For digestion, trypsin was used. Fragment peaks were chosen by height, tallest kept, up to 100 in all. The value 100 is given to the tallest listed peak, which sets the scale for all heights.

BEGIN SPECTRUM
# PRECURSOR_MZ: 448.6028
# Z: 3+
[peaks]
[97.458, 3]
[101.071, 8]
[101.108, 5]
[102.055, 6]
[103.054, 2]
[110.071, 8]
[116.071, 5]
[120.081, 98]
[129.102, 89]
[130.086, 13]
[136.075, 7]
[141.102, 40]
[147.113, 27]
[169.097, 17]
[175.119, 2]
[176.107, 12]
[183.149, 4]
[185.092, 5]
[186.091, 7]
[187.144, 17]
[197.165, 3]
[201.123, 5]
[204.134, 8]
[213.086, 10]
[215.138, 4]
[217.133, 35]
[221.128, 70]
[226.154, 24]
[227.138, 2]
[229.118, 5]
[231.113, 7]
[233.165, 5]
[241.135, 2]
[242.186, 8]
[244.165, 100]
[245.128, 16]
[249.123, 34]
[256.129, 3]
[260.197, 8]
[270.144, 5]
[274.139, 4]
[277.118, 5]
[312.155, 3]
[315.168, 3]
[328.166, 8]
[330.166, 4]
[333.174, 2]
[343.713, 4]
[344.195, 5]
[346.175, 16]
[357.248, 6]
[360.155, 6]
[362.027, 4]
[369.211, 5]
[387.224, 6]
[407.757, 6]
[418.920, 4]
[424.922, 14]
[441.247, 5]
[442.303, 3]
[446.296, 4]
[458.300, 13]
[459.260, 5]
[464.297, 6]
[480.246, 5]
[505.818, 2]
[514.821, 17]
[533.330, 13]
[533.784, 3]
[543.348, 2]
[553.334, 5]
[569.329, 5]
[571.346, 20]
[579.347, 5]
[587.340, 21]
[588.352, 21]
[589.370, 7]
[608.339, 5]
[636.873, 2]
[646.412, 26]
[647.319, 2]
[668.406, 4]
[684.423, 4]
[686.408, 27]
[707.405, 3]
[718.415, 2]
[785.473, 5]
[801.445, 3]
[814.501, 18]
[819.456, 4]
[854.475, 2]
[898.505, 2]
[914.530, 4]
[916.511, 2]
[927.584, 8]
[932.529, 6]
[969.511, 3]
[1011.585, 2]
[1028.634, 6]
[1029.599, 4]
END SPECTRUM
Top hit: APFTLKVETLPK
Probability: 0.99
PTMs: none
Precursor mass error: +0.4 ppm
Matched intensity: 73%
Cleavages seen: 11 of 11
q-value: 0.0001
Explained peaks:
  244.165 y2
  120.081 imm. F
  129.102 y1-H2O
  221.128 FT-CO internal
  141.102 a2
  217.133 PF-CO internal
  249.123 FT internal
  686.408 y6
  147.113 y1
  226.154 y2-H2O
  588.352 y10++
  587.340 y5
  814.501 y7
  514.821 y9++
  169.097 b2
  187.144 TL-CO internal
  245.128 PF internal
  346.175 PFT internal
  424.922 y11+++
  130.086 y1-NH3
  458.300 y4
  328.166 PFT-H2O internal
  927.584 y8
  242.186 LK internal
  231.113 FT-H2O internal
  407.757 y7++
  1028.634 y9
  464.297 y8++
  357.248 y3
  102.055 imm. E
  579.347 y10-H2O++
  459.260 PFTL internal
  229.118 VE internal
  569.329 y5-H2O
  201.123 VE-CO internal
  101.108 imm. K
  215.138 TL internal
  330.166 VET internal
  312.155 VET-H2O internal
  442.303 TLKV internal
  227.138 y2-NH3
  505.818 y9-H2O++